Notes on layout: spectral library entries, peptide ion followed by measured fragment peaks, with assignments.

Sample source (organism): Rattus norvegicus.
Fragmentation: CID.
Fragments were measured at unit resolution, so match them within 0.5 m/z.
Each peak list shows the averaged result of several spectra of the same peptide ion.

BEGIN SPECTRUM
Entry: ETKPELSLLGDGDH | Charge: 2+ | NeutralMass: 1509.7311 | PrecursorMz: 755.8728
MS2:
310.20 (int. 1)
328.30 (int. 4) "y3"
500.20 (int. 6) "y5"
576.80 (int. 1)
613.30 (int. 3) "y6"
614.10 (int. 1)
632.40 (int. 1)
640.30 (int. 1)
640.90 (int. 6) "y12++"
641.50 (int. 1)
642.30 (int. 1)
662.20 (int. 1)
664.20 (int. 1)
668.90 (int. 1)
673.10 (int. 2)
680.30 (int. 2)
682.70 (int. 3)
691.50 (int. 8) "y13++"
698.20 (int. 1)
700.70 (int. 1)
705.20 (int. 1)
708.70 (int. 1)
711.30 (int. 2)
712.80 (int. 2)
714.10 (int. 1)
715.90 (int. 3)
718.20 (int. 1)
719.70 (int. 2)
720.40 (int. 1)
723.50 (int. 2)
724.60 (int. 2)
725.50 (int. 2)
726.50 (int. 2)
727.90 (int. 3)
729.10 (int. 3)
733.00 (int. 8)
734.40 (int. 2)
736.40 (int. 5)
737.80 (int. 34)
738.50 (int. 11)
739.10 (int. 1)
740.40 (int. 2)
742.60 (int. 1)
743.50 (int. 2)
745.30 (int. 5)
747.00 (int. 100) "precursor-H2O++"
813.40 (int. 5) "y8"
829.80 (int. 1)
880.60 (int. 2) "b8-H2O"
896.40 (int. 1)
926.40 (int. 2) "y9"
975.40 (int. 1)
993.50 (int. 3) "b9-H2O"
994.60 (int. 2)
1011.20 (int. 2)
1011.80 (int. 2)
1152.50 (int. 16) "y11"
1153.50 (int. 3) "y11 isotope"
1165.50 (int. 8) "b11-H2O"
1166.40 (int. 3) "b11-H2O isotope"
1183.50 (int. 3) "b11"
1337.60 (int. 6) "b13-H2O"
1338.60 (int. 2)
1355.60 (int. 2) "b13"
END SPECTRUM
Estimated confidence: confident

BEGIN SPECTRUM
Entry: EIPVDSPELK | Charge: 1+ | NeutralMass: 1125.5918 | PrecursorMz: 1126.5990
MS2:
399.40 (int. 1)
486.30 (int. 7)
555.30 (int. 3)
573.30 (int. 26) "y5"
607.20 (int. 1)
623.20 (int. 3) "b6-H2O"
625.30 (int. 3)
688.30 (int. 5) "y6"
720.30 (int. 2)
738.30 (int. 2) "b7"
756.50 (int. 1)
849.30 (int. 1)
866.40 (int. 5)
867.40 (int. 2)
884.40 (int. 34) "y8"
962.40 (int. 2) "b9-H2O"
980.30 (int. 4)
997.40 (int. 5)
1090.50 (int. 4)
1108.40 (int. 100) "precursor-H2O"
END SPECTRUM
Estimated confidence: confident